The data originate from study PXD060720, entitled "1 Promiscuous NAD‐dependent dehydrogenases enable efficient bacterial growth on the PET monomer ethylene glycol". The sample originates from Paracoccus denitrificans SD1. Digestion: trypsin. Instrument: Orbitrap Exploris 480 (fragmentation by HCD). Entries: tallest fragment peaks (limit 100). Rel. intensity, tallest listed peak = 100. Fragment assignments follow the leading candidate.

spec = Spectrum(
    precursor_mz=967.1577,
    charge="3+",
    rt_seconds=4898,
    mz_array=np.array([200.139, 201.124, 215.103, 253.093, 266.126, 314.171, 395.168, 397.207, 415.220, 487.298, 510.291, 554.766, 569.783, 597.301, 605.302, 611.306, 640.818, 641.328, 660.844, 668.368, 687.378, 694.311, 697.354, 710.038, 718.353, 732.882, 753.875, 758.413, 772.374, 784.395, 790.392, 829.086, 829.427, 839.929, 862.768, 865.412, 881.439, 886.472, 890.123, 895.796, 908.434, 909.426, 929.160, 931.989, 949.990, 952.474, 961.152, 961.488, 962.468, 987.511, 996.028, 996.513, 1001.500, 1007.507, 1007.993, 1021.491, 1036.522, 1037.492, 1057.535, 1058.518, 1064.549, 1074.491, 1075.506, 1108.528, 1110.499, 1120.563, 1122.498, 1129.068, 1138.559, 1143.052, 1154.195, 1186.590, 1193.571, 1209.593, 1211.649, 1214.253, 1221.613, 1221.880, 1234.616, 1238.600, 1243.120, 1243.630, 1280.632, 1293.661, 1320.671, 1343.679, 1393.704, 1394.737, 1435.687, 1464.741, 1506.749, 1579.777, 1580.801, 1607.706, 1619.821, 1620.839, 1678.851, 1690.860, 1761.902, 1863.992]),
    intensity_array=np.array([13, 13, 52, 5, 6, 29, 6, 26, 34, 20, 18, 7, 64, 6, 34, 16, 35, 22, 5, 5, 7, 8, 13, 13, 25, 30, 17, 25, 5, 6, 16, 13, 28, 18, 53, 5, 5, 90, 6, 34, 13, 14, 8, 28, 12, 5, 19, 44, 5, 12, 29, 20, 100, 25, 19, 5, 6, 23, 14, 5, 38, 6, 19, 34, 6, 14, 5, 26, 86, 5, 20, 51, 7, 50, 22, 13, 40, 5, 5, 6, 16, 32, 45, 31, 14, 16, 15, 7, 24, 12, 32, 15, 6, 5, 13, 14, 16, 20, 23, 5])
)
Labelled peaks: y4 = 487.30, y6 = 687.38, y7 = 758.41, y9 = 886.47, y10 = 1001.50, y11 = 1138.56, y11 2+ = 569.78, y12 = 1209.59, y12 2+ = 605.30, y13 = 1280.63, y13 2+ = 640.82, y14 = 1393.70, y14 2+ = 697.35, y15 = 1464.74, y15 2+ = 732.88, y16 = 1579.78, y16 2+ = 790.39, y17 = 1678.85, y17 2+ = 839.93, y19 2+ = 931.99, y20 2+ = 996.03, y21 2+ = 1064.55, y22 2+ = 1129.07, y23 2+ = 1186.59, y24 2+ = 1243.12, y25 2+ = 1293.66, y25 3+ = 862.77, y26 3+ = 895.80, b2 = 215.10, b3 = 314.17, b4 = 415.22, b7 = 772.37, b8 = 909.43, b9 = 1037.49, b10 = 1108.53, b10 2+ = 554.77, b11 = 1221.61, b11 2+ = 611.31, b12 = 1320.67, b12 2+ = 660.84, b13 = 1435.69, b13 2+ = 718.35, b14 = 1506.75, b14 2+ = 753.88, b15 = 1619.82, b16 = 1690.86, b17 = 1761.90, b18 2+ = 949.99, b19 2+ = 1007.51, y11-H2O = 1120.56, y20-NH3 2+ = 987.51, y24-NH3 2+ = 1234.62, b4-H2O = 397.21, b5-H2O = 510.29, a8 = 881.44, prec-H2O 3+ = 961.15, prec-NH3 3+ = 961.49, int. VT = 201.12, int. HD = 253.09, int. HQ = 266.13, int. EHQ = 395.17, y24 2+ M+1 = 1243.63
Possible sequences:
1. DVVTLDEHQAIVDAIAAHDGAAAEQALR, 0.99
Formula: C123H199N37O44 | Error: +1.4 ppm | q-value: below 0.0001 | Source protein: Transcriptional regulator, GntR family (Pden_3944, A1B916) | Residues: 161-188 | Protein's organism: Paracoccus denitrificans | Observed mass: 2898.451 Da | Order taken from the database: D1-V2, G20-A21, A23-E24, Q25-R28